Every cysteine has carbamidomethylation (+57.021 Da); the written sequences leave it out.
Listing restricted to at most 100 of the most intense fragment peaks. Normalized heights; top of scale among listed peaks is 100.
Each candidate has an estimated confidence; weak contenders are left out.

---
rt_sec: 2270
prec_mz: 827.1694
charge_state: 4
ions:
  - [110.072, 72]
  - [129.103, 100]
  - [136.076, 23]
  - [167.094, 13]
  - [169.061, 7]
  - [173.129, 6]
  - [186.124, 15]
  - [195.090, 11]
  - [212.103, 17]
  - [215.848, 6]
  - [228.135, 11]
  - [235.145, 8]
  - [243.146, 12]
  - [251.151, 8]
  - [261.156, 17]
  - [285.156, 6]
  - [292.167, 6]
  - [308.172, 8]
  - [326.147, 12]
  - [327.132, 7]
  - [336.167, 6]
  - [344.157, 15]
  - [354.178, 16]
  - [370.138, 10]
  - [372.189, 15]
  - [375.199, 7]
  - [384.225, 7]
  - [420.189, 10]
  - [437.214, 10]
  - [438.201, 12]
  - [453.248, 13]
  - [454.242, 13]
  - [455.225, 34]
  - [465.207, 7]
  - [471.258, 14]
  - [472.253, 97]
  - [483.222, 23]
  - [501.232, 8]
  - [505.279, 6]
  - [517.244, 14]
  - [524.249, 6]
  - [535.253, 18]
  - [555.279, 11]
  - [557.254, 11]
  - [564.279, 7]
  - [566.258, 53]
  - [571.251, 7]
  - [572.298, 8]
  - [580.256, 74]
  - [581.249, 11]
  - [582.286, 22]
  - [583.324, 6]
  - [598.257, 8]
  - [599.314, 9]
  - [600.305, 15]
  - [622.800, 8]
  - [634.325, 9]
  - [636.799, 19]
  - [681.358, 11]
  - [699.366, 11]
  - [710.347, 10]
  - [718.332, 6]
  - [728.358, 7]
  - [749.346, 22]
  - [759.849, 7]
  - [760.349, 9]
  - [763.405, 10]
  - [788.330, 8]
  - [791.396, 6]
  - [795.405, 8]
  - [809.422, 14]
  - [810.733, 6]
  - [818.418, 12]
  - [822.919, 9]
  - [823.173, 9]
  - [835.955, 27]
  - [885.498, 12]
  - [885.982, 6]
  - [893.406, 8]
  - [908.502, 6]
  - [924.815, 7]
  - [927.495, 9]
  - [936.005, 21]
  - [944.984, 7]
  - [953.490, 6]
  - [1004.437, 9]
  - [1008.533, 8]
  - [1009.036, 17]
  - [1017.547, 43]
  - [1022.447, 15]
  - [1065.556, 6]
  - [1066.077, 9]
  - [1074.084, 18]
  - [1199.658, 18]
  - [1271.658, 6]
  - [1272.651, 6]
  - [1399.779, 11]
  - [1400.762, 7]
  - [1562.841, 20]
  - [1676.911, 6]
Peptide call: [Acetyl]-SGGKYVDSEGHLYTVPIREQGNIYKPNNK
Certainty: 99%
Next best: nothing close
Formula: C146H225N41O47
Calculated mass: 3304.6477 Da
Share of listed intensity explained: 65%
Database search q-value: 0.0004
Protein match: Caveolin-1 (CAV1, Q03135)
Protein's organism: Homo sapiens
Precursor neutral mass: 3304.648 Da
Peaks accounted for:
261.156  y2+
375.199  y3+
472.253  y4+
763.405  y6+
835.955  y14++
885.498  y15++
936.005  y16++
1017.547  y17++
1074.084  y18++
372.189  b4+
535.253  b5+
634.325  b6+
749.346  b7+
483.222  b9++
1022.447  b10+
580.256  b11++
636.799  b12++
718.332  b13++
810.733  b22+++
129.103  y1-H2O+
243.146  y2-H2O+
454.242  y4-H2O+
455.225  y4-NH3+
583.324  y5-NH3+
292.167  y5-NH3++
927.495  y16-NH3++
1008.533  y17-H2O++
1009.036  y17-NH3++
169.061  b2-H2O+
354.178  b4-H2O+
517.244  b5-H2O+
1004.437  b10-H2O+
571.251  b11-H2O++
759.849  b14-H2O++
760.349  b14-NH3++
822.919  prec-NH3++++
167.094  internal-GH-CO
186.124  internal-GK
195.090  internal-GH
212.103  internal-PN
228.135  internal-NI
251.151  internal-HL
285.156  internal-GNI
308.172  internal-GHL
326.147  internal-PNN
437.214  internal-EGHL
110.072  H immonium
136.076  Y immonium
823.173  prec-NH3++++ isotope

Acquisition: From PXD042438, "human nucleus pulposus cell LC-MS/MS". The sample is from Homo sapiens. Recorded for this sample: material: nucleus pulposus cells; extract: co-immunoprecipitate, SDS-PAGE in-gel digest. Digested with trypsin. Recorded with HCD fragmentation (instrument: Q Exactive).